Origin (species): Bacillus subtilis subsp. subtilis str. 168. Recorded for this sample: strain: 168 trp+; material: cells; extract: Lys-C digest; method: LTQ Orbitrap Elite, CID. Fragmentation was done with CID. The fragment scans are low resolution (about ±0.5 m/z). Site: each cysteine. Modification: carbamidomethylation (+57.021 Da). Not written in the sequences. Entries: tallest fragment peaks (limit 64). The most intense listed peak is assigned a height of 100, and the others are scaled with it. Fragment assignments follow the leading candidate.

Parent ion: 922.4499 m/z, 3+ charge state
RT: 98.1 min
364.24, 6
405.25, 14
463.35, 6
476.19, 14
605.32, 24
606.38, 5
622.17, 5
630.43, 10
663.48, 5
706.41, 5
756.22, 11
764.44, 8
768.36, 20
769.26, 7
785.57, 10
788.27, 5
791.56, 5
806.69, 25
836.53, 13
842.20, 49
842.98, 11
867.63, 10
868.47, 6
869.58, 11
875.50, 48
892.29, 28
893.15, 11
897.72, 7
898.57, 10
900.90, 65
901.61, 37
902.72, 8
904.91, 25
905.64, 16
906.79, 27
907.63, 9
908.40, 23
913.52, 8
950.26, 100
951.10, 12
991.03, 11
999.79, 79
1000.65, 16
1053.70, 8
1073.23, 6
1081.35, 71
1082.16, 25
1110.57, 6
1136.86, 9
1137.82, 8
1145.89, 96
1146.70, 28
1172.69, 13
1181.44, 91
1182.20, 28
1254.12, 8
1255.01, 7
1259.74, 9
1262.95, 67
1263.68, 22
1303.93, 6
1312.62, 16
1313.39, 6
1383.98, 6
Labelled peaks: y11 = 1259.74, y11²⁺ = 630.43, y14²⁺ = 806.69, y16²⁺ = 906.79, y17²⁺ = 950.26, y18²⁺ = 999.79, y19²⁺ = 1081.35, y20²⁺ = 1145.89, y21²⁺ = 1181.44, y22²⁺ = 1262.95, y23²⁺ = 1312.62, y23³⁺ = 875.50, b3 = 405.25, b4 = 476.19, b5 = 605.32, b6 = 768.36, y13²⁺ or y7 = 756.22, y15²⁺ or y22³⁺ = 842.20, b7 or y8-H2O = 867.63, b5 iso1 = 606.38, b6 iso1 = 769.26
Best hit: (carb)-VVYAEYVSEATNHPNYEKPIEAAK (confidence 0.85)
Calculated monoisotopic mass: 2764.3344 Da
Matched intensity: 58%
Cleavages seen: 10 of 23
Protein: Thiol peroxidase (tpx, P80864)
Location: 140-163
Neutral mass: 2764.328 Da